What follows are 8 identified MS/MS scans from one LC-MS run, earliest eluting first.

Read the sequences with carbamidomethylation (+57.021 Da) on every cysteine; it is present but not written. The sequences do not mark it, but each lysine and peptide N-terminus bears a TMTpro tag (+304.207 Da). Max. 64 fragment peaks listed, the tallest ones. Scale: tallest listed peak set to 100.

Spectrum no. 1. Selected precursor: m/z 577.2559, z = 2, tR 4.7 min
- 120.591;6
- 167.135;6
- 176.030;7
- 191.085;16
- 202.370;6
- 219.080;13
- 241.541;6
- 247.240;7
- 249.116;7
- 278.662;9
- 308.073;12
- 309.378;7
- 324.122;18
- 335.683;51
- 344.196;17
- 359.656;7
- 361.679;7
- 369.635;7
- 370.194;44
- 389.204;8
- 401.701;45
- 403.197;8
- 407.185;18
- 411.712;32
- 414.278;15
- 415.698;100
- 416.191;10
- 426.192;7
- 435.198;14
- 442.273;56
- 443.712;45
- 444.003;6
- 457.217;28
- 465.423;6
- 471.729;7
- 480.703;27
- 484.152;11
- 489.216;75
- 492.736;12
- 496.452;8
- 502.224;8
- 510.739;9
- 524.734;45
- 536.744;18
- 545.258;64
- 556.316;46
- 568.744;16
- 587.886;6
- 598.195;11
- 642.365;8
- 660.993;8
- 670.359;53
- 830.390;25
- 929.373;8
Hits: {"HNNCM(ox)AS": "confident"}
Elemental formula: C38[13C]7H73N13[15N]2O16S2
Cleavages seen: 6 of 6
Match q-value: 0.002
Source protein: Creatine kinase U-type, mitochondrial (Ckmt1, P30275)
Residues: 60-66
Stretches of unproven order: none
Assignments:
- y3, 324.122
- y4, 484.152
- y5, 598.195
- b1, 442.273
- b2, 556.316
- b3, 670.359
- b4, 830.390
- b4++, 415.698
- b5++, 489.216
- b6++, 524.734
- b4-NH3++, 407.185
- b5-NH3++, 480.703
- a1, 414.278
- a3, 642.365
- prec-CH4SO++, 545.258
- prec-NH3++, 568.744
- internal M(ox)A-CO, 191.085
- internal M(ox)A, 219.080
- internal CM(ox), 308.073

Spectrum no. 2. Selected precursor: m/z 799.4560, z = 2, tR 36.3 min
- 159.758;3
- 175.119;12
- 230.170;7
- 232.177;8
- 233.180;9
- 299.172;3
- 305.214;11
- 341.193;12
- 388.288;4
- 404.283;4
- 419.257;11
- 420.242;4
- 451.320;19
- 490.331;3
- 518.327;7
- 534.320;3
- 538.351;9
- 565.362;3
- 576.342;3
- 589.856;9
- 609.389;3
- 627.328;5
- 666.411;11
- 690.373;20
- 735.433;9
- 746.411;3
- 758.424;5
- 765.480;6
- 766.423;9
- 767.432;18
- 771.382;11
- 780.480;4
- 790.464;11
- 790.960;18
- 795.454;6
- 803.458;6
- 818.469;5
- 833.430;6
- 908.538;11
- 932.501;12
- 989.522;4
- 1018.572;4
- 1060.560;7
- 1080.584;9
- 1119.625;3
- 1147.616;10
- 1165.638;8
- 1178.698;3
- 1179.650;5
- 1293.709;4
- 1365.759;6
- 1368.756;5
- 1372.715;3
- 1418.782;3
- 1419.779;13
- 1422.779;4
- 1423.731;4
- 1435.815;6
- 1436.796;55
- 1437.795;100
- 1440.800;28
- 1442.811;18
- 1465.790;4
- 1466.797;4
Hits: {"NVGDIEGASK": "confident"}
Elemental formula: C56[13C]14H118N14[15N]4O23
Cleavages seen: 8 of 9
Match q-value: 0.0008
Source protein: Leucine-rich PPR motif-containing protein, mitochondrial (Lrpprc, Q6PB66)
Residues: 208-217
Stretches of unproven order: G3-D4
Assignments:
- y1, 451.320
- y2, 538.351
- y3, 609.389
- y4, 666.411
- y5, 795.454
- y6, 908.538
- y8, 1080.584
- y9, 1179.650
- b1, 419.257
- b2, 518.327
- b4, 690.373
- b5, 803.458
- b6, 932.501
- b7, 989.522
- b8, 1060.560
- a2, 490.331
- whole tag, 305.214

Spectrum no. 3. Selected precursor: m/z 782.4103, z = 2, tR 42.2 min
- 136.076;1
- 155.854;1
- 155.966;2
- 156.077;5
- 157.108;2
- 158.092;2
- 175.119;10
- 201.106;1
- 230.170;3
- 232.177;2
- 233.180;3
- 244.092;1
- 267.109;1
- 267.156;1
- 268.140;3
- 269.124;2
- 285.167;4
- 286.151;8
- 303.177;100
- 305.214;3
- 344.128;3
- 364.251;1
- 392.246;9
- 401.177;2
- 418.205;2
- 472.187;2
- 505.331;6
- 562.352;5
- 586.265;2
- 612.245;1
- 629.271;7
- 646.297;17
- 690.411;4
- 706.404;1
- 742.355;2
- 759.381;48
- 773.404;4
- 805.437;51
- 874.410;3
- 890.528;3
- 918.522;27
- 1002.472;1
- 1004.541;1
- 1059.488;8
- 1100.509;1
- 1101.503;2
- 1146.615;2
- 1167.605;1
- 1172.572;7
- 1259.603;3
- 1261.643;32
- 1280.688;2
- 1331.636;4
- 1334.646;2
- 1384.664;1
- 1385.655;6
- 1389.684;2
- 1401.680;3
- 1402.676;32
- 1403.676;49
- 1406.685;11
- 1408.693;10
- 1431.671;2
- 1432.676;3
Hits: {"SLGQDIPMDQR": "confident"}
Elemental formula: C59[13C]7H111N17[15N]2O22S
Cleavages seen: 9 of 10
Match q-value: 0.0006
Source protein: E3 ubiquitin-protein ligase HUWE1 (Huwe1, Q7TMY8)
Residues: 1382-1392
Stretches of unproven order: P7-M8
Assignments:
- y1, 175.119
- y2, 303.177
- y3, 418.205
- y5, 646.297
- y6, 759.381
- y7, 874.410
- y8, 1002.472
- y9, 1059.488
- y10, 1172.572
- b1, 392.246
- b2, 505.331
- b3, 562.352
- b4, 690.411
- b5, 805.437
- b6, 918.522
- b8, 1146.615
- b9, 1261.643
- y1-H2O, 157.108
- y1-NH3, 158.092
- y2-H2O, 285.167
- y2-NH3, 286.151
- y3-NH3, 401.177
- y5-NH3, 629.271
- y6-NH3, 742.355
- a1, 364.251
- a6, 890.528
- prec-H2O++, 773.404
- internal QD, 244.092
- internal PMD, 344.128
- internal PMDQ, 472.187
- whole tag, 305.214

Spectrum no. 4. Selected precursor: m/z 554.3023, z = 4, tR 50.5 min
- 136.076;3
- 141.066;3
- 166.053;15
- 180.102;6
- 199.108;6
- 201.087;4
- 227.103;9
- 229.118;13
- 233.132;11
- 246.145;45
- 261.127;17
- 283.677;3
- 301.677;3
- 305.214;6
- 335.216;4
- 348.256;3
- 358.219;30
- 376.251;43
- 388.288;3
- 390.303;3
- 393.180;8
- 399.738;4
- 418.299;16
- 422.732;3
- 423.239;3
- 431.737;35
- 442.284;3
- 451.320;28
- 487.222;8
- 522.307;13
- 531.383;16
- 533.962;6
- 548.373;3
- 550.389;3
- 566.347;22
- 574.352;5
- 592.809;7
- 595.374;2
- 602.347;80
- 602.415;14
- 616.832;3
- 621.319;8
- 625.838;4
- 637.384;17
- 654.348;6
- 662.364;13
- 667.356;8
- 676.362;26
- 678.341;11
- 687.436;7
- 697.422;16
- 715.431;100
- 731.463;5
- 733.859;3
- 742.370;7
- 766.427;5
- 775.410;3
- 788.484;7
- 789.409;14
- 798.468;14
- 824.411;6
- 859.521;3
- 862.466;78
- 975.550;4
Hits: {"IIAEGANGPTTPEADK, carrying a sodium ion in place of a proton (+21.982 Da) at an undetermined site": "probable"}
Source protein: Glutamate dehydrogenase 1, mitochondrial (Glud1, P26443)
Residues: 400-415
Assignments:
- y1, 451.320
- y2, 566.347
- y2++, 283.677
- y3, 637.384
- y8++, 592.809
- y9++, 621.319
- y10++, 678.341
- y12++, 742.370
- b1, 418.299
- b2, 531.383
- b3, 602.415
- b4, 731.463
- b5, 788.484
- b6, 859.521
- y12-NH3++, 733.859
- a1, 390.303
- whole tag, 305.214

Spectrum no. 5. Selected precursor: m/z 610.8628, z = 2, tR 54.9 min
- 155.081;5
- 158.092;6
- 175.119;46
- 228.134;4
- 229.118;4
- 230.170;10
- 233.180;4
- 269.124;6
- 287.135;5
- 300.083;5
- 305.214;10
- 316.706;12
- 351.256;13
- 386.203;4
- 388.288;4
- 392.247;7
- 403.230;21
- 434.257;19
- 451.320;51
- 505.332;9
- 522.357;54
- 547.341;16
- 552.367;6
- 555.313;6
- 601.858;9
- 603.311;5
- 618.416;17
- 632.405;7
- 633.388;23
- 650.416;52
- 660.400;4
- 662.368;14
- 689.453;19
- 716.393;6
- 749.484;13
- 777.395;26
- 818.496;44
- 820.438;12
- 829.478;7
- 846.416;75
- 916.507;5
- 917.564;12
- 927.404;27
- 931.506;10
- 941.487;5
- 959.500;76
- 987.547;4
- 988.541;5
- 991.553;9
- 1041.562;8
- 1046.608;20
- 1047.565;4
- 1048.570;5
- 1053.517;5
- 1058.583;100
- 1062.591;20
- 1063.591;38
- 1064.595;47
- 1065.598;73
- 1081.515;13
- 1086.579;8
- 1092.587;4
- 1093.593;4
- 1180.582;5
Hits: {"SLLAEVER": "confident"}
Elemental formula: C47[13C]7H94N12[15N]2O17
Cleavages seen: 7 of 7
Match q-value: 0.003
Source protein: Luc7-like protein 3 (Luc7l3, Q5SUF2)
Residues: 91-98
Stretches of unproven order: none
Assignments:
- y1, 175.119
- y3, 403.230
- y5, 603.311
- y6, 716.393
- y7, 829.478
- b1, 392.247
- b2, 505.332
- b3, 618.416
- b4, 689.453
- b5, 818.496
- b6, 917.564
- b7, 1046.608
- y1-NH3, 158.092
- y2-NH3, 287.135
- y3-NH3, 386.203
- prec-H2O++, 601.858
- whole tag, 305.214

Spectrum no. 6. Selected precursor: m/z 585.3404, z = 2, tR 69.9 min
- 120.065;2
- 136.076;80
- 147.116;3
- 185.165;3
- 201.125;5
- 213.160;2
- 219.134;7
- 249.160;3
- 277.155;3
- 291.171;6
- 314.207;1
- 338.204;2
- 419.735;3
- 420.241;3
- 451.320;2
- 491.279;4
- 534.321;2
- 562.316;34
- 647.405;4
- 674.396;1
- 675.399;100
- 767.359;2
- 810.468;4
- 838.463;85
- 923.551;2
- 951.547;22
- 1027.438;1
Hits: {"DAAIYLVT": "confident"}
Elemental formula: C48[13C]7H89N9[15N]2O16
Cleavages seen: 7 of 7
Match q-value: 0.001
Source protein: Exportin-2 (Cse1l, Q9ERK4)
Residues: 428-435
Stretches of unproven order: none
Assignments:
- y1, 120.065
- y2, 219.134
- b1, 420.241
- b2, 491.279
- b3, 562.316
- b4, 675.399
- b5, 838.463
- b6, 951.547
- y2-H2O, 201.125
- y3-H2O, 314.207
- a3, 534.321
- a4, 647.405
- a5, 810.468
- a6, 923.551
- internal LV-CO, 185.165
- internal LV, 213.160
- internal IY-CO, 249.160
- internal IY, 277.155
- Y immonium, 136.076

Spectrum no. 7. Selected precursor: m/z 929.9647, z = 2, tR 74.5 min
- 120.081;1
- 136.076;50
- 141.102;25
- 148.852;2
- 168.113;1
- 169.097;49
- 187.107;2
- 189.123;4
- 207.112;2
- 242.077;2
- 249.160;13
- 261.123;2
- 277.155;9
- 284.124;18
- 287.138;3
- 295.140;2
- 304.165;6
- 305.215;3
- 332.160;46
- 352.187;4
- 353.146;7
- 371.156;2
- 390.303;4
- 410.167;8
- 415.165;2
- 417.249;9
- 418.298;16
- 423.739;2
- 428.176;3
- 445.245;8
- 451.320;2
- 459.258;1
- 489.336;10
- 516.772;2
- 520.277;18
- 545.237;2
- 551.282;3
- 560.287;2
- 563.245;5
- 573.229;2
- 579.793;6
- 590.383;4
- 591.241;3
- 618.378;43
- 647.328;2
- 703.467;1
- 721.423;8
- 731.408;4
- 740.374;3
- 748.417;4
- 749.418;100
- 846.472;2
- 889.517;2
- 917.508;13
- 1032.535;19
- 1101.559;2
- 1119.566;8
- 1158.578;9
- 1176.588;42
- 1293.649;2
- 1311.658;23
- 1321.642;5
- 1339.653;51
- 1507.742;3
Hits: {"LAEMPADSGYPAYLG": "confident"}
Elemental formula: C78[13C]7H128N16[15N]2O26S
Cleavages seen: 12 of 14
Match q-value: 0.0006
Source protein: V-type proton ATPase catalytic subunit A (Atp6v1a, P50516)
Residues: 365-379
Stretches of unproven order: P11-A12, L14-G15
Assignments:
- y2, 189.123
- y3, 352.187
- y5, 520.277
- b1, 418.298
- b2, 489.336
- b3, 618.378
- b4, 749.418
- b5, 846.472
- b6, 917.508
- b7, 1032.535
- b8, 1119.566
- b9, 1176.588
- b10, 1339.653
- b12, 1507.742
- b4-H2O, 731.408
- b8-H2O, 1101.559
- b9-H2O, 1158.578
- b10-H2O, 1321.642
- a1, 390.303
- a3, 590.383
- a4, 721.423
- a6, 889.517
- a10, 1311.658
- internal PA-CO, 141.102
- internal PA, 169.097
- internal YL-CO, 249.160
- internal YP, 261.123
- internal YL, 277.155
- internal PAD, 284.124
- internal YPA, 332.160
- internal PADS, 371.156
- internal MPAD, 415.165
- internal PADSG, 428.176
- internal PAYL, 445.245
- internal PADSGY, 591.241
- Y immonium, 136.076
- whole tag, 305.215

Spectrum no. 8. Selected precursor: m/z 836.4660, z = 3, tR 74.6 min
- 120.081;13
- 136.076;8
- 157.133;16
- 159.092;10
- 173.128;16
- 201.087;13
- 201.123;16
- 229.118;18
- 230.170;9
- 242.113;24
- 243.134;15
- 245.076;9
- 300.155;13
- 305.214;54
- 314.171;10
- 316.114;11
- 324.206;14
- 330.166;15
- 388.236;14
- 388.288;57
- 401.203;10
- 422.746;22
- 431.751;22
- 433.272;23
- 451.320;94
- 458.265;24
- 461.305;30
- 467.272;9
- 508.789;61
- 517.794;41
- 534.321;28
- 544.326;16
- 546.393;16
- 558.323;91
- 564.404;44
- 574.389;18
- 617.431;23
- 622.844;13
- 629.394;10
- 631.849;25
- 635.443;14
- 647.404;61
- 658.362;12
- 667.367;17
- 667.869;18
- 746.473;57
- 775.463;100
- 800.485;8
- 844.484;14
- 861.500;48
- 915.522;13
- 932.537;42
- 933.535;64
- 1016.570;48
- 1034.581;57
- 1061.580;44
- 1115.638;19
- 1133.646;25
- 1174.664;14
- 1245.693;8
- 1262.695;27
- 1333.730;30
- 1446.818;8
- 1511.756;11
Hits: {"QTLQSATVEAIEADE(-h2o)AIK": "probable"}
Elemental formula: C97[13C]14H185N23[15N]4O37
Cleavages seen: 16 of 17
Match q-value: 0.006
Source protein: Protein phosphatase 3 catalytic subunit alpha (Ppp3ca, P63328)
Residues: 442-459
Stretches of unproven order: S5-A6
Assignments:
- y1, 451.320
- y2, 564.404
- y3, 635.443
- y4, 746.473
- y5, 861.500
- y6, 932.537
- y7, 1061.580
- y8, 1174.664
- y9, 1245.693
- b1, 433.272
- b2, 534.321
- b3, 647.404
- b4, 775.463
- b6, 933.535
- b7, 1034.581
- b8, 1133.646
- b9, 1262.695
- b10, 1333.730
- b11, 1446.818
- y2-H2O, 546.393
- y3-H2O, 617.431
- b3-H2O, 629.394
- b5-H2O, 844.484
- b6-H2O, 915.522
- b7-H2O, 1016.570
- b8-H2O, 1115.638
- internal TV-CO, 173.128
- internal EA, 201.087
- internal TV, 201.123
- internal VE, 229.118
- internal IE, 243.134
- internal VEA, 300.155
- internal EAI, 314.171
- internal EAD, 316.114
- internal TVE, 330.166
- internal ATVE, 401.203
- whole tag, 305.214

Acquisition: The sample analysed here came from Mus musculus. Sample details: extract: streptavidin-enriched biotinylated proteins; fraction: fraction 4. Protease for the digest: trypsin. The fragments were produced by HCD.